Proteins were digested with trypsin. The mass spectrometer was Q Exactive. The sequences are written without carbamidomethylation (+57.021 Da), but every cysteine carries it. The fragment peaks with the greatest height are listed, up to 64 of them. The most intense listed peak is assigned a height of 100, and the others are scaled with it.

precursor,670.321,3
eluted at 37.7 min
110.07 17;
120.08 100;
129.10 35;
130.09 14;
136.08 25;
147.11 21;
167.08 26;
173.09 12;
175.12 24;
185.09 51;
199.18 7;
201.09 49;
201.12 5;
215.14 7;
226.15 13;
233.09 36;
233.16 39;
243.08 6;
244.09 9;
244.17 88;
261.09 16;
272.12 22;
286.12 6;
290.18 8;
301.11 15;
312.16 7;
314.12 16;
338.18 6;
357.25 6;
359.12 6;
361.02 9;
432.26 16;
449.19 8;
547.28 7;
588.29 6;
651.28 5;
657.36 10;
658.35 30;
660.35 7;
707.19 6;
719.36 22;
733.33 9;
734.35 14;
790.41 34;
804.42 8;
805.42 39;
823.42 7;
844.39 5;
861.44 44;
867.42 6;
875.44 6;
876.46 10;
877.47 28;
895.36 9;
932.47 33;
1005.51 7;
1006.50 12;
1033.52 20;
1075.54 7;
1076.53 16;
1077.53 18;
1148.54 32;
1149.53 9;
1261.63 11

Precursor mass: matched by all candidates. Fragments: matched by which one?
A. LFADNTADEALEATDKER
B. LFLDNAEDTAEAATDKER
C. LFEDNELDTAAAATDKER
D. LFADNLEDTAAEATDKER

Candidate C.

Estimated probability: 99%
Peak annotations:
- F immonium, 120.08
- y(1), 175.12
- a(2), 233.16
- internal EDN, 359.12
- y(3), 432.26
- y(4), 547.28
- y(6), 719.36
- y(7), 790.41
- b(7)-NH3, 844.39
- y(8), 861.44
- y(9), 932.47
- y(10), 1033.52
- y(11), 1148.54
- y(12), 1261.63